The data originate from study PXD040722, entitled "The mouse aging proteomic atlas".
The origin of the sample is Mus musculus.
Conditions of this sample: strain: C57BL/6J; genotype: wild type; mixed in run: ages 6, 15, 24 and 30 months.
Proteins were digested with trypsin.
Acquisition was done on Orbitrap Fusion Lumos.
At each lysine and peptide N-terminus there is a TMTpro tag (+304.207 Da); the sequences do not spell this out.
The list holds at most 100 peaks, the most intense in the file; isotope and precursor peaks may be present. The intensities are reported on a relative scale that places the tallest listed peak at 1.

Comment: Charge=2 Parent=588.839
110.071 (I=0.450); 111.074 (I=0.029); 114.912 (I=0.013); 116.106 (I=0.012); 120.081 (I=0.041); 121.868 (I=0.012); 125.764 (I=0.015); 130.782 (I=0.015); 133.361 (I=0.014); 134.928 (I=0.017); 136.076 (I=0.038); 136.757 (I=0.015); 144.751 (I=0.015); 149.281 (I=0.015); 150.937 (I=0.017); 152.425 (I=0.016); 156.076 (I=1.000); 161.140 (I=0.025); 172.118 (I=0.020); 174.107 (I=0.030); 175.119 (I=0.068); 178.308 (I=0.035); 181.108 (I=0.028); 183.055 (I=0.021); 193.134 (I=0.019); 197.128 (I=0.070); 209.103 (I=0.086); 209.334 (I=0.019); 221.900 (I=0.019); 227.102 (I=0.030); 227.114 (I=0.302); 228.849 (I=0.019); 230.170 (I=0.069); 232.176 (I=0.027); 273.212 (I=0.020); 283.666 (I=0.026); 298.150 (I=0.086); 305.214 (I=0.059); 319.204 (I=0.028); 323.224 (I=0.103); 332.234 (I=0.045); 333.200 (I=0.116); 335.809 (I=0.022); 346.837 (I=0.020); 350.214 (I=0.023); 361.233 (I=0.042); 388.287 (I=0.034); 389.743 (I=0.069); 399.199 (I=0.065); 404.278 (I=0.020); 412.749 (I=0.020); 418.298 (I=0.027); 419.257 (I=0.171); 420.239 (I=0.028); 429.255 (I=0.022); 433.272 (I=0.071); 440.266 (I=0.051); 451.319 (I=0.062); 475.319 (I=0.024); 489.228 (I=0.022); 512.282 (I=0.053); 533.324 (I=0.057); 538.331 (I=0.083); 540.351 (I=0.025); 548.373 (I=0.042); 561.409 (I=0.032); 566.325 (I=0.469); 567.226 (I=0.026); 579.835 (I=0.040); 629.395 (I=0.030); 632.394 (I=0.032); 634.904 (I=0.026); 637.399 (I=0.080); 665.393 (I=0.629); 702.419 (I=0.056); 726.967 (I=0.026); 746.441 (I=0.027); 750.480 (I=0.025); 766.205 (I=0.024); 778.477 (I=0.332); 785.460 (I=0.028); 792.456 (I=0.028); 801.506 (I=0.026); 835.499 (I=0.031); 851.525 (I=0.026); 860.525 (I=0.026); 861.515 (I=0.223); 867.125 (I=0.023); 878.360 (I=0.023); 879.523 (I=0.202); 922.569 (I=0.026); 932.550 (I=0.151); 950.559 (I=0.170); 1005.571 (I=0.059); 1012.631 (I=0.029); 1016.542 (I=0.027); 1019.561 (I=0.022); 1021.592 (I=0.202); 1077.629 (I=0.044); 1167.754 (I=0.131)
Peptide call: NFVLTAAH
Conf.: very strong
Modifications: only the fixed ones; Formula: C48[13C]7H86N12[15N]2O14; Calculated monoisotopic mass: 1175.6623 Da; Protein match: Chymase (Cma1, P21844); Location: 59-66; Organism: Mus musculus; Measured neutral mass: 1175.663 Da; Specificity: one end was not made by the enzyme
Fragment matches:
| m/z | ion |
|---|---|
| 156.076 | y1 |
| 665.393 | b3 |
| 566.325 | b2 |
| 110.071 | imm. H |
| 778.477 | b4 |
| 227.114 | y2 |
| 861.515 | b5-H2O |
| 879.523 | b5 |
| 1021.592 | b7 |
| 419.257 | b1 |
| 950.559 | b6 |
| 932.550 | b6-H2O |
| 298.150 | y3 |
| 209.103 | y2-H2O |
| 538.331 | a2 |
| 637.399 | a3 |
| 399.199 | y4 |
| 305.214 | tag ion |
| 512.282 | y5 |
| 120.081 | imm. F |
| 579.835 | p-H2O^2 |
| 111.074 | imm. H+i |
| 922.569 | a6 |
| 851.525 | a5 |
| 750.480 | a4 |